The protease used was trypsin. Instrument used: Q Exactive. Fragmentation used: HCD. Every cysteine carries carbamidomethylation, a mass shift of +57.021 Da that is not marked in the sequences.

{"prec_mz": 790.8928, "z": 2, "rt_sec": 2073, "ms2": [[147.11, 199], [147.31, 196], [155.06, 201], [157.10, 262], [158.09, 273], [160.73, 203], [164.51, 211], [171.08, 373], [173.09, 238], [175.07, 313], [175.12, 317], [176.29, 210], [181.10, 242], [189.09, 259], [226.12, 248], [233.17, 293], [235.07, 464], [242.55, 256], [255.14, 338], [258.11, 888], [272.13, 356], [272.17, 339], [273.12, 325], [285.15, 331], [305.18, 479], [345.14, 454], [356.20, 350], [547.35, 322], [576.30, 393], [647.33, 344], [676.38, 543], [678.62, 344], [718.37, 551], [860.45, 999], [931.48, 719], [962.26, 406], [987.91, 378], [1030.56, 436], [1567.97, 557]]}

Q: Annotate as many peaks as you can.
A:
| m/z | ion |
|---|---|
| 147.11 | y1+ |
| 305.18 | y3+ |
| 576.30 | y6+ |
| 647.33 | y7+ |
| 718.37 | y8+ |
| 860.45 | y10+ |
| 931.48 | y11+ |
| 1030.56 | y12+ |
| 175.07 | b2+ |
| 258.11 | b3-H2O+ |
| 345.14 | b4-H2O+ |
| 285.15 | internal-AAAA |

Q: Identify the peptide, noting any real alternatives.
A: SSTSSTVAAAAAAAESAK (prob. 99%)